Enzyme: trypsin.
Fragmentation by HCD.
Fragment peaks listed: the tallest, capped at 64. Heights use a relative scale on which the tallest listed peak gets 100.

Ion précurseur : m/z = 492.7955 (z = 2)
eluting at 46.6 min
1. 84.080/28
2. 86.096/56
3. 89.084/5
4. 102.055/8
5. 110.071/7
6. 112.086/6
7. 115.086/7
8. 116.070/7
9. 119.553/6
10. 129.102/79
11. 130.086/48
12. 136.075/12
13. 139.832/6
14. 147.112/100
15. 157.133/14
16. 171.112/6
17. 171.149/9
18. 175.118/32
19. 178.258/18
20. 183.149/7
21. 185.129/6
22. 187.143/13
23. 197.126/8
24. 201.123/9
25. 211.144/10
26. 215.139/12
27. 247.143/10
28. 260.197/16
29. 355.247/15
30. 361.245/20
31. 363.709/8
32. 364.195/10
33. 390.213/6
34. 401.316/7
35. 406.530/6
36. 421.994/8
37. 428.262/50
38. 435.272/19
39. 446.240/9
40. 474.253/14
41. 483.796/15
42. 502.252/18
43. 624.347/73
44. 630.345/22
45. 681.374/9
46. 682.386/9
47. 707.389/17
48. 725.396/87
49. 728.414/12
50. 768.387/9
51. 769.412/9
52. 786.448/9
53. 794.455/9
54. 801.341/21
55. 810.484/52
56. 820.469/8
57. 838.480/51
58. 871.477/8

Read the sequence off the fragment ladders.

With a charge of 2+, the precursor at m/z 492.7955 amounts to 983.576 Da as a neutral molecule.

y series, C-terminal end first, starting from the mass of water plus a proton (19.018):
y1 147.112: +128.094 = K
y2 260.197: +113.085 = L/I
y3 361.245: +101.048 = T
y(n) 630.345: +269.100 = an open gap
y(n) 786.448: +156.103 = R
Between the last y ion and the whole peptide (MH+): 198.14 = a gap consistent with V + V

From a start of one proton (1.007), the b ions read from the N-terminal end:
b(n) 355.247: +354.240 = an open gap
b(n) 624.347: +269.100 = an open gap
b(n) 725.396: +101.049 = T
b(n) 838.480: +113.084 = L/I
Subtract the last b ion from the whole peptide (MH+, less water): 128.09 = K

From these steps alone: (198.14 Da)R(269.100 Da)TLK. L = Leu or Ile.

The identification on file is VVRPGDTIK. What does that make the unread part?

198.14: VV, 198.137 by calculation
269.100: PGD, 269.101 by calculation
Its calculated mass is 983.576 Da, and the precursor gives 983.576.

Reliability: 99%
Peak assignments:
147.112,y1
725.396,b7
129.102,y1-H2O
624.347,b6
86.096,immonium L/I
810.484,a8
838.480,b8
130.086,y1-NH3
84.080,immonium K-NH3
630.345,y6
361.245,y3
435.272,b4-NH3
707.389,b7-H2O
260.197,y2
483.796,parent-H2O++
355.247,b3
187.143,TI-CO internal
215.139,TI internal
786.448,y7
171.149,a2
820.469,b8-H2O
112.086,immonium R-NH3